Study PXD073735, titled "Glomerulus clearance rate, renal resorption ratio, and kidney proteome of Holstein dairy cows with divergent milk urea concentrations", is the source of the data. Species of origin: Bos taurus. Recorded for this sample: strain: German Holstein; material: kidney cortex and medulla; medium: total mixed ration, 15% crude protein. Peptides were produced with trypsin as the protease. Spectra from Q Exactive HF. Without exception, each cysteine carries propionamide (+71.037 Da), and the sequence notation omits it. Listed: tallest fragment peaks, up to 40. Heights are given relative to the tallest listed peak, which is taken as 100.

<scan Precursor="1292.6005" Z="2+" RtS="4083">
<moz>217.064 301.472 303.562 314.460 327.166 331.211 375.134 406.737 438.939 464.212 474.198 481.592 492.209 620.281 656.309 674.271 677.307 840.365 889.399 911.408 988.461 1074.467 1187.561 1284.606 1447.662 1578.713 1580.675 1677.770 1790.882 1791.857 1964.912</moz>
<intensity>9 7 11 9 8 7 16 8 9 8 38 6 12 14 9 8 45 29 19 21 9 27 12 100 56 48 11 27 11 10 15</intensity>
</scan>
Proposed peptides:
1) SAM(ox)SVQSSLVMYPIYAYGSEEQK | very strong, 99%
Chemical formula: C113H174N26O39S2
Theoretical neutral mass: 2583.1873 Da
Share of listed intensity explained: 81%
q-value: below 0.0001
Protein match: Glutaryl-CoA dehydrogenase, mitochondrial (GCDH, Q2KHZ9)
Location: 139-161
Species: Bos taurus
Stretches of unproven order: S1-V5, S19-K23
Ions assigned: [(1284.606, "y11"), (1447.662, "y12"), (1578.713, "y13"), (677.307, "y6"), (474.198, "b5-H2O"), (840.365, "y7"), (1074.467, "y9"), (1677.770, "y14"), (911.408, "y8"), (889.399, "b9-H2O"), (375.134, "b4-H2O"), (1964.912, "b18"), (620.281, "b6"), (492.209, "b5"), (1187.561, "y10"), (1790.882, "y15"), (988.461, "b10-H2O")]